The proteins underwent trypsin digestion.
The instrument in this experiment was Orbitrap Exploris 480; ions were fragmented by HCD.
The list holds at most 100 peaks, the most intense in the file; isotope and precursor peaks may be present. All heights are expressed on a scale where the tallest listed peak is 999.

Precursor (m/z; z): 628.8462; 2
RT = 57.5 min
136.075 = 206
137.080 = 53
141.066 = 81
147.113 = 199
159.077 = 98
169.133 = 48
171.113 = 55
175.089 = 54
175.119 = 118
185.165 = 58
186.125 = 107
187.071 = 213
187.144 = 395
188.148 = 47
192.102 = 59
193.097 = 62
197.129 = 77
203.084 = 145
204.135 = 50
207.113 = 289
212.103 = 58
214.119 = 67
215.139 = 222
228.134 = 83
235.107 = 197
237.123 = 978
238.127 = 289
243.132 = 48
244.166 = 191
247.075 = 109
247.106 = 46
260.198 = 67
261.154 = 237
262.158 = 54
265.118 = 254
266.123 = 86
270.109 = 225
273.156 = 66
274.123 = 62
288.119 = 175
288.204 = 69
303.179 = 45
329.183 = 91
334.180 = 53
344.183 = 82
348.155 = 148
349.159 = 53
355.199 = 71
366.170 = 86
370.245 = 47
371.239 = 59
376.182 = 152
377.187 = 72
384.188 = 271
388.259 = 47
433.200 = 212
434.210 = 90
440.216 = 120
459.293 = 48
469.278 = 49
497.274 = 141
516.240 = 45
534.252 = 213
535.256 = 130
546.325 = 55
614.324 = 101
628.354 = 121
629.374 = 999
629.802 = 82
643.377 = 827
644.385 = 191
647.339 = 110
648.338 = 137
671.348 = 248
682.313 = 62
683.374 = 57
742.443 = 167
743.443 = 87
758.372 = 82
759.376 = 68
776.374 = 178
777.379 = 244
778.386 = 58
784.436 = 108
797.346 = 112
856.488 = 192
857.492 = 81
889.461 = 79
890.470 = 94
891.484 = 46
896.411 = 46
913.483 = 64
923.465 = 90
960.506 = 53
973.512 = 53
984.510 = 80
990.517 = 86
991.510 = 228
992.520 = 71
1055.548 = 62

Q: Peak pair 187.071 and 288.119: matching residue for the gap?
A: Gap of 101.048 observed, consistent with residue mass 101.048 for threonine (T).

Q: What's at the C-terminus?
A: It is lysine (K).

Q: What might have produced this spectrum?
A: GETLNVPSAQIK [very strong, 99%]

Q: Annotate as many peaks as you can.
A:
147.113 y1
260.198 y2
388.259 y3
459.293 y4
546.325 y5
643.377 y6
742.443 y7
856.488 y8
187.071 b2
288.119 b3
370.245 y3-H2O
270.109 b3-H2O
159.077 a2
329.183 internal-TLN
344.183 internal-ETL
355.199 internal-VPSA
384.188 internal-PSAQ
497.274 internal-PSAQI
644.385 y6+i
743.443 y7+i
857.492 y8+i

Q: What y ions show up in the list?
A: y1, y2, y3, y4, y5, y6, y7 and y8.

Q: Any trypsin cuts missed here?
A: No missed sites.

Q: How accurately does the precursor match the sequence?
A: The mass error is +0.5 ppm, as the calculated m/z is 628.8459.

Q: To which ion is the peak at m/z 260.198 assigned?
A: The ion y2 gives the peak at m/z 260.198; it corresponds to the last 2 residues (IK), charge 1+.